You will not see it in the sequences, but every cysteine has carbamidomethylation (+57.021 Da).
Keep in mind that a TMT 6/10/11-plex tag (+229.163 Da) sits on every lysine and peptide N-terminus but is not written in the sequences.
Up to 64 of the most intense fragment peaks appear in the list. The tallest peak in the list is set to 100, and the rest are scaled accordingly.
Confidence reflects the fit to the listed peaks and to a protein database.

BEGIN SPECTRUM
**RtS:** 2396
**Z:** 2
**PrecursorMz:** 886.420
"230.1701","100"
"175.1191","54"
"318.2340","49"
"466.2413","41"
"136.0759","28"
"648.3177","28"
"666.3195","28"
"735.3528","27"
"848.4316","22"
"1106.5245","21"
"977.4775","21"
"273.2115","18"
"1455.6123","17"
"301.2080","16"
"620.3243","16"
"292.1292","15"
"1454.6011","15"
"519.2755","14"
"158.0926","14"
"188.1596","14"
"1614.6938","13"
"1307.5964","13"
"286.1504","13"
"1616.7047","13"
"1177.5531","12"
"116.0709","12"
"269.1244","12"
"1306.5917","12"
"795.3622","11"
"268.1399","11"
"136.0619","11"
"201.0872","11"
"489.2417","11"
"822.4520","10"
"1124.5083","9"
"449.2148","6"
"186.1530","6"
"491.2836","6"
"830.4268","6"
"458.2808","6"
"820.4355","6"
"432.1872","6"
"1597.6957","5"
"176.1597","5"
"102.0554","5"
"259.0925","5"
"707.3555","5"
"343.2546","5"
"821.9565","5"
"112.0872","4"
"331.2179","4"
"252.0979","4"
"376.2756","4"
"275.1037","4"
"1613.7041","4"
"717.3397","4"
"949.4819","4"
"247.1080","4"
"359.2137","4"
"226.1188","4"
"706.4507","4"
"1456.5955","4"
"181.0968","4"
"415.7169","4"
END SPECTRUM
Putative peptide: AW[Dioxidation]ESLEEAEYQR (90%)
Theoretical neutral mass: 1770.8263 Da; Bond coverage: 10 of 11; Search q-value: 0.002; Source protein: Spectrin beta chain, erythrocytic (Sptb, P15508); Location: 395-406; Residues whose order the peaks leave open: Y10-Q11
Peak identities:
y1: 175.1191
y3: 466.2413
y5: 666.3195
y6: 795.3622
y9: 1124.5083
b1: 301.2080
b2: 519.2755
b3: 648.3177
b4: 735.3528
b5: 848.4316
b6: 977.4775
b7: 1106.5245
b8: 1177.5531
b9: 1306.5917
b11: 1597.6957
y1-NH3: 158.0926
y2-NH3: 286.1504
y3-NH3: 449.2148
y11-NH3: 1454.6011
b4-H2O: 717.3397
b5-H2O: 830.4268
a1: 273.2115
a2: 491.2836
a3: 620.3243
a4: 707.3555
a5: 820.4355
a6: 949.4819
int(EA): 201.0872
int(EE): 259.0925
int(YQ): 292.1292
imm(E): 102.0554
imm(R-NH3): 112.0872
imm(Y): 136.0759
whole tag: 230.1701
b9 isotope: 1307.5964
y11-NH3 isotope: 1455.6123

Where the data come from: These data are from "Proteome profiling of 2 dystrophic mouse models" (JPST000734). Source organism: Mus musculus. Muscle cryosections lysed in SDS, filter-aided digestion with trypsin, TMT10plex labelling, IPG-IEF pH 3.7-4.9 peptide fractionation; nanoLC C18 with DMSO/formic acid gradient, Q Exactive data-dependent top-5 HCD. Experimental condition: strain: C57BL/6 background; material: tibialis anterior muscle; health: mixed: healthy and Duchenne muscular dystrophy models; time: 80 weeks of age; multiplexed genotypes: wild type, mdx, mdx52 (3 mice each); fraction: IEF fraction 26. Protein cleavage by trypsin. How were the spectra acquired? On Q Exactive, using HCD.